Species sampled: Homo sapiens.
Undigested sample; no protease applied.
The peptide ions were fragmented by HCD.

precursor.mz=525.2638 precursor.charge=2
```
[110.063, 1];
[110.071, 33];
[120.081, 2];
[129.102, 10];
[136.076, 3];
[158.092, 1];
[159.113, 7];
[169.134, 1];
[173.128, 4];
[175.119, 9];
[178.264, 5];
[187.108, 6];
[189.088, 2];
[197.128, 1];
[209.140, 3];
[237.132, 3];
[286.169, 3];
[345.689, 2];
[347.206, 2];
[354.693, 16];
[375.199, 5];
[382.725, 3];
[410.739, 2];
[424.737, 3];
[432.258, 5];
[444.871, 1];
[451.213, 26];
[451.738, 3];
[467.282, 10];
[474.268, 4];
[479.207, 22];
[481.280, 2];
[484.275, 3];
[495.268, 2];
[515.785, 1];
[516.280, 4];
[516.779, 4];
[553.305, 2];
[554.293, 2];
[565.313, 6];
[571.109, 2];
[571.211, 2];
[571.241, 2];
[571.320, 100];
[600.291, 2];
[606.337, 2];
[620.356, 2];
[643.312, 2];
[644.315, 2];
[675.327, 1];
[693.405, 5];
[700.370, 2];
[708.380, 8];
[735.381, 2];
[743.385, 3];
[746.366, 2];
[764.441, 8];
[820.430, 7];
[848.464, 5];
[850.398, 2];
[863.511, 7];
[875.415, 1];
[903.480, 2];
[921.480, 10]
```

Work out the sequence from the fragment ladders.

The precursor ion at m/z 525.2638 carries charge 2+, so its neutral mass is 1048.513 Da.

Series: y; read from: C-terminus; start: water plus a proton (19.018):
y1 175.119: +156.101 = R
y3 375.199: +200.080 = possibly A + E, or C + P (order not shown)
y4 474.268: +99.069 = V
y5 571.320: +97.052 = P
y6 708.380: +137.060 = H
Last y ion to MH+: 341.14 = an unassigned stretch

Reading from the N-terminal end, the b series starts at a proton (1.007):
b 479.207: +478.200 = an unassigned stretch
b 675.327: +196.120 = possibly P + V (order not shown)
b 746.366: +71.039 = A
b 875.415: +129.049 = E
Remaining mass between the last b ion and MH+ - H2O: 156.09 = R

That gives [341.14 Da]HPVAER; these steps do not settle the rest.

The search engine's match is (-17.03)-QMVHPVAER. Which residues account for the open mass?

(-17.03)-QMV weighs 341.141, for the gap of 341.14.
Peptide mass: 1048.512 Da (calculated).

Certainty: confident
Interpreted peaks:
| m/z | ion |
|---|---|
| 110.071 | Imm-H |
| 158.092 | y1-NH3 |
| 169.134 | int(PV-CO) |
| 175.119 | y1 |
| 197.128 | int(PV) |
| 345.689 | y6-H2O(2+) |
| 354.693 | y6(2+) |
| 375.199 | y3 |
| 451.213 | a4 |
| 474.268 | y4 |
| 479.207 | b4 |
| 553.305 | y5-H2O |
| 554.293 | y5-NH3 |
| 571.320 | y5 |
| 675.327 | b6 |
| 708.380 | y6 |
| 746.366 | b7 |
| 875.415 | b8 |